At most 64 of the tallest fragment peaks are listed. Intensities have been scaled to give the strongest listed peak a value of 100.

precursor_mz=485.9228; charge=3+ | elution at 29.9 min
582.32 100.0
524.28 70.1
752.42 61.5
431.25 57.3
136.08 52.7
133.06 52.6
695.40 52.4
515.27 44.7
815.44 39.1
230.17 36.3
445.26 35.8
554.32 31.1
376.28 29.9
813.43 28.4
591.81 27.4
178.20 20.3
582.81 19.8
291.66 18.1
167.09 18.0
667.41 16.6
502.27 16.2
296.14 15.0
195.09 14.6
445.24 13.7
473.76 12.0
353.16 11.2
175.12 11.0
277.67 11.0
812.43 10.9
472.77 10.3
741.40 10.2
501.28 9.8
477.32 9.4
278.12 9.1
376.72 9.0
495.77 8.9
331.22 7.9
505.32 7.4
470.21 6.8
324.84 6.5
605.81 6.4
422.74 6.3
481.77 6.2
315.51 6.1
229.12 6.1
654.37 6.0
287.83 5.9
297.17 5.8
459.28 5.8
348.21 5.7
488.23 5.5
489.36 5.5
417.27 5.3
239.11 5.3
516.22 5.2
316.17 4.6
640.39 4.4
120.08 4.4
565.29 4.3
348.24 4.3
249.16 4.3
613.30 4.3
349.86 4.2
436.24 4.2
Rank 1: [+229.1629]-TNHIGHTGYLN
Estimated probability: 0.99
Chemical formula: C61[13C]4H99N18[15N]O19 | Precursor mass error: -0.2 ppm | Explained intensity: 62% | Taxon: Mus musculus | Specificity: one end was not made by the enzyme | Residues the ladder does not order: none
Ions assigned: y1 +N at 133.06, b1 +[+229.1629]-T at 331.22, b2 +N at 445.26, b3 +H at 582.32, b3(2+) at 291.66, b4 +I at 695.40, b4(2+) at 348.21, b5 +G at 752.42, b5(2+) at 376.72, b6(2+) +H at 445.24, b7(2+) +T at 495.77, b8(2+) +G at 524.28, b9(2+) +Y at 605.81, y2-NH3 at 229.12, b3-NH3 at 565.29, b6-H2O(2+) at 436.24, b8-H2O(2+) at 515.27, a2 at 417.27, a3 at 554.32, a4 at 667.41, internal-GH-CO at 167.09, internal-GH at 195.09, internal-HT at 239.11, internal-GHT-H2O at 278.12, internal-GHT at 296.14, internal-GHTG at 353.16, immonium Y at 136.08, cleaved tag at 230.17

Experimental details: The sample was obtained from Mus musculus. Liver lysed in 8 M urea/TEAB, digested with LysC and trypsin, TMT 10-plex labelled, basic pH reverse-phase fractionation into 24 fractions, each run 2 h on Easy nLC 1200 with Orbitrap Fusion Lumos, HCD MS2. Sample details: run type: fraction series; material: liver; genotype: Hlcs floxed; time: 24 h fasted; tmt mix: eGFP-injected control and iCre-injected Hlcs liver knockout; fraction: 15. Proteins were digested with trypsin. The instrument in this experiment was Orbitrap Fusion Lumos; ions were fragmented by HCD.